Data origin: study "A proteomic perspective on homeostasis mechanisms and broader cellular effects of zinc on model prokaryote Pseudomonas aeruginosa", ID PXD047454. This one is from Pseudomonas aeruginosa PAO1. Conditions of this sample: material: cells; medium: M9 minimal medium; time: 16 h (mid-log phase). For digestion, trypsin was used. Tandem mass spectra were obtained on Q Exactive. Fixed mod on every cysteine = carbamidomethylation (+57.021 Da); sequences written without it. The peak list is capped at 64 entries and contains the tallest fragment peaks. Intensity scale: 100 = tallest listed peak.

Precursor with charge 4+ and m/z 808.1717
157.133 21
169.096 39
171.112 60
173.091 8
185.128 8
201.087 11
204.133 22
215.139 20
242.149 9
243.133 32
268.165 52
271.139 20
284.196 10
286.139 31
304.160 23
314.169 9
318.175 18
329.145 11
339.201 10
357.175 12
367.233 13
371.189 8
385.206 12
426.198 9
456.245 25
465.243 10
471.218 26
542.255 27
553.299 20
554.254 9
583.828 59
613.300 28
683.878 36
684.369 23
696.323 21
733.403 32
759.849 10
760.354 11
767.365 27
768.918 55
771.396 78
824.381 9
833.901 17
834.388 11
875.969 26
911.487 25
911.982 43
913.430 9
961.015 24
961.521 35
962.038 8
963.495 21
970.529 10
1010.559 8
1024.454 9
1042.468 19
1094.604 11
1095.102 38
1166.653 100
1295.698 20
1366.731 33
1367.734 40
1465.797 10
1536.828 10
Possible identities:
#1 AAQEAAATAGAEPAVVADVAVAEPVAKPAAVEER, probability 99%
Matched intensity: 79% | Cleavages seen: 18 of 33 | Species: Pseudomonas aeruginosa | Neutral mass: 3228.658 Da
Interpreted peaks: 304.16 is y2, 771.40 is y7, 970.53 is y9, 1166.65 is y11, 583.83 is y11++, 1295.70 is y12, 1366.73 is y13, 683.88 is y13++, 456.25 is y13+++, 1465.80 is y14, 733.40 is y14++, 1536.83 is y15, 768.92 is y15++, 875.97 is y17++, 911.49 is y18++, 961.02 is y19++, 1010.56 is y20++, 1094.60 is y22++, 271.14 is b3, 471.22 is b5, 542.26 is b6, 613.30 is b7, 913.43 is b11, 1042.47 is b12, 696.32 is b8-H2O, 767.37 is b9-H2O, 824.38 is b10-H2O, 1024.45 is b12-H2O, 169.10 is int(PA), 171.11 is int(AV), 173.09 is int(AT), 201.09 is int(EA), 242.15 is int(AVA), 268.17 is int(PAV), 286.14 is int(VAD), 329.15 is int(AQE), 339.20 is int(PAAV), 357.18 is int(ADVA), 367.23 is int(PAVV), 371.19 is int(AVAE), 385.21 is int(VVAD), 553.30 is int(PAVVAD), 911.98 is y18++ iso1, 961.52 is y19++ iso1, 1367.73 is y13 iso1